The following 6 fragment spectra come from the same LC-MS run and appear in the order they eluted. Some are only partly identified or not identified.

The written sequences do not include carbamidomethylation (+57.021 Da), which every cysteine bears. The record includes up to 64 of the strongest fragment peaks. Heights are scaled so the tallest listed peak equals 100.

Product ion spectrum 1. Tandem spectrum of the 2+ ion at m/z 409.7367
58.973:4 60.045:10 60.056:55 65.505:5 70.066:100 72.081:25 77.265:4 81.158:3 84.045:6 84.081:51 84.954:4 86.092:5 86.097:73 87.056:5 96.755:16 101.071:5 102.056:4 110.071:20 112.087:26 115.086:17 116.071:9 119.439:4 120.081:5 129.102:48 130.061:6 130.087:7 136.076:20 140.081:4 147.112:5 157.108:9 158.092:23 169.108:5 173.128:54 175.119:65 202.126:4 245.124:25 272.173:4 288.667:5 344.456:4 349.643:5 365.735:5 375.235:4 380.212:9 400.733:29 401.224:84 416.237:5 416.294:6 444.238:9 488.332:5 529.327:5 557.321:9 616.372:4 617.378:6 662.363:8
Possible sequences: unassigned
Measured neutral mass: 817.459 Da

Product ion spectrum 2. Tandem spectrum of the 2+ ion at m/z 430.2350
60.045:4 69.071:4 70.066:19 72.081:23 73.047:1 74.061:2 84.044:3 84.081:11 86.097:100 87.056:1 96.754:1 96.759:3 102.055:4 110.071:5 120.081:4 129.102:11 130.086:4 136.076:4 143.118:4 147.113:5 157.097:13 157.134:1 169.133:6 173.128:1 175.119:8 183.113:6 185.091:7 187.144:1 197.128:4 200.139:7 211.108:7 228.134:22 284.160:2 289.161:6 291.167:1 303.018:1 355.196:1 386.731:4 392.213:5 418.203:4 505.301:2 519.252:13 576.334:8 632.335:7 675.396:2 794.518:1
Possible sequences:
* INITENR - very likely, 85%
Formula: C35H62N12O13 | Error: -0.6 ppm | Explained intensity: 52% | Backbone bonds with an ion: 5 of 6 | Measured neutral mass: 858.455 Da
Fragment assignments: 175.119 = y(1); 289.161 = y(2); 418.203 = y(3); 519.252 = y(4); 632.335 = y(5); 228.134 = b(2); 211.108 = b(2)-NH3; 200.139 = a(2); 74.061 = imm. T; 84.044 = imm. E-H2O; 86.097 = imm. L/I; 87.056 = imm. N; 102.055 = imm. E

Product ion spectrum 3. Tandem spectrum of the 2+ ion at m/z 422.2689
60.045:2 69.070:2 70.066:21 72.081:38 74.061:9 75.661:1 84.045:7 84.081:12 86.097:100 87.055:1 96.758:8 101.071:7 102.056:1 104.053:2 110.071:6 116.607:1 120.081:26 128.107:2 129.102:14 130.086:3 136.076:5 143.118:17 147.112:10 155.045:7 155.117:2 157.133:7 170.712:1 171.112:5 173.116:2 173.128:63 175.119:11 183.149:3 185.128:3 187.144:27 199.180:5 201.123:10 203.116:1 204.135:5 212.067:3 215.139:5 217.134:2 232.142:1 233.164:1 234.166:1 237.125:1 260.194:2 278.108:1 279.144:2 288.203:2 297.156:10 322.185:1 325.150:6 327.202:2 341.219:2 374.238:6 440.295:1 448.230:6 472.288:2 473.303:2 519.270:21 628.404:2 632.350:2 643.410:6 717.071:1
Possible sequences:
* TVGIVGLGK - toss-up, 55%
Measured neutral mass: 842.523 Da
Fragment assignments: 147.112 = y(1); 204.135 = y(2); 374.238 = y(4); 473.303 = y(5); 643.410 = y(7); 201.123 = b(2); 129.102 = y(1)-H2O; 130.086 = y(1)-NH3; 74.061 = a(1); 173.128 = a(2); 143.118 = int GI-CO; 171.112 = int GI; 327.202 = int GIVG; 72.081 = imm. V; 84.081 = imm. K-NH3; 86.097 = imm. L/I

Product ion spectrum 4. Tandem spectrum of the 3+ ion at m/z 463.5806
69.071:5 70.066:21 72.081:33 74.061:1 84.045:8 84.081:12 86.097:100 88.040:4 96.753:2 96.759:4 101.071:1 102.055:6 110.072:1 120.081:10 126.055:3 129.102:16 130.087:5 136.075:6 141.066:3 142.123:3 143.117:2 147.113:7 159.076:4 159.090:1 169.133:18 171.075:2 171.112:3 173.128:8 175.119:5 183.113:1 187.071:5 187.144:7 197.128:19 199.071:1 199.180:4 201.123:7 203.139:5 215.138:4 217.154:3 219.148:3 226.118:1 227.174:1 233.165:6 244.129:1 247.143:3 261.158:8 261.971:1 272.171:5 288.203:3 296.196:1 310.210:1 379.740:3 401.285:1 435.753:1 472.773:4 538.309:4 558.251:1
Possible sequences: unidentified
Measured neutral mass: 1387.720 Da

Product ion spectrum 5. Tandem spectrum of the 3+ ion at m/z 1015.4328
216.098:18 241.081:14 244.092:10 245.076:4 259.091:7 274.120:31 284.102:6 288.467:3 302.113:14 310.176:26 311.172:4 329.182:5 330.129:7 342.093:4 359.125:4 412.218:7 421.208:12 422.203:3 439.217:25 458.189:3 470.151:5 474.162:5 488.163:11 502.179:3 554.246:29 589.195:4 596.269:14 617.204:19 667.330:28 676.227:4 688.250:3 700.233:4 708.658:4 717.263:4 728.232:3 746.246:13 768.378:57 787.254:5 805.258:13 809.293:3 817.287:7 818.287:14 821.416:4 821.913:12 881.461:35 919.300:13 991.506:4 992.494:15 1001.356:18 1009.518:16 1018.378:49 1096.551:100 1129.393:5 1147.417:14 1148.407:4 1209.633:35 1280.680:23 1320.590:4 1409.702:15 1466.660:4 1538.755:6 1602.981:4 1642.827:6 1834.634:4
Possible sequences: unidentified
Measured neutral mass: 3043.277 Da

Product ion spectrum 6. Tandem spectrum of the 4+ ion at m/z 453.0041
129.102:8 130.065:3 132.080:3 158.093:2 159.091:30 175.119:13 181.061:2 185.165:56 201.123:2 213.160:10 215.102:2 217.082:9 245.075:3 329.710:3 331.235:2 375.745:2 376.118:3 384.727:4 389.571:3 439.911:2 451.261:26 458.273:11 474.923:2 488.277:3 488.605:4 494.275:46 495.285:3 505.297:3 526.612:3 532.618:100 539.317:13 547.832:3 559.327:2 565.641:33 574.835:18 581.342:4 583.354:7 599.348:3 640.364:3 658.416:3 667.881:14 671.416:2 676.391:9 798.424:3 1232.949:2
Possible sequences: no reliable match
Measured neutral mass: 1807.987 Da

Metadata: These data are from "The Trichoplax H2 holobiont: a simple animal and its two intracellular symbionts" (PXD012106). Species: Trichoplax sp. H2. The proteins underwent trypsin digestion. Peptides were fragmented with HCD and the spectra were recorded on Q Exactive.